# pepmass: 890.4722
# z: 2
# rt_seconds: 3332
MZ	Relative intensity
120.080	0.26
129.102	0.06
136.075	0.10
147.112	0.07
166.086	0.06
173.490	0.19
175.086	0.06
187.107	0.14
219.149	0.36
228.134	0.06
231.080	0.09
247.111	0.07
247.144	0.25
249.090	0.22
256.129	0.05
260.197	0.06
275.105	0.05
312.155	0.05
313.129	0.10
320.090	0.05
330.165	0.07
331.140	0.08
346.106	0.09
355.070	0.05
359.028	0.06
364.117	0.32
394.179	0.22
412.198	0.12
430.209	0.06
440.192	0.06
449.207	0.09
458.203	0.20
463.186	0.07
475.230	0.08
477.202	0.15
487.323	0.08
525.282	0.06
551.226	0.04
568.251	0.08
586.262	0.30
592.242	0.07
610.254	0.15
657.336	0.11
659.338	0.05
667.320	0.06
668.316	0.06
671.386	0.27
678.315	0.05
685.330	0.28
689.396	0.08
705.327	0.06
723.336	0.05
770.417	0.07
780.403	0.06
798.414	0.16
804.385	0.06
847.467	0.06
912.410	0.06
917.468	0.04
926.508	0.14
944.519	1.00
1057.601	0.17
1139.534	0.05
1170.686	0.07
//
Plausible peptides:
- FVM(ox)TDLLPGTW(ox)QVLK | 0.85
Formula: C83H130N18O23S
Precursor mass error: +1.2 ppm
Cleavages seen: 10 of 14
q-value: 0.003
Peak identities: F immonium 120.080 | y1-H2O 129.102 | y1 147.112 | a2 219.149 | b2 247.144 | internal PGT 256.129 | y2 260.197 | internal TDL-H2O 312.155 | internal TDL 330.165 | internal M(ox)TD-H2O 346.106 | internal M(ox)TD 364.117 | b3 394.179 | internal W(ox)QV 430.209 | internal PGTW(ox) 458.203 | internal VM(ox)TD 463.186 | internal M(ox)TDL 477.202 | y4 487.323 | internal PGTW(ox)Q 586.262 | b5-H2O 592.242 | b5 610.254 | b6-CH4SO 659.338 | internal PGTW(ox)QV 685.330 | y5 689.396 | b6-H2O 705.327 | b6 723.336 | y7 847.467 | y8-H2O 926.508 | y8 944.519 | y9 1057.601 | y10 1170.686

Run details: The protease used was trypsin. Instrument: Orbitrap Fusion, HCD.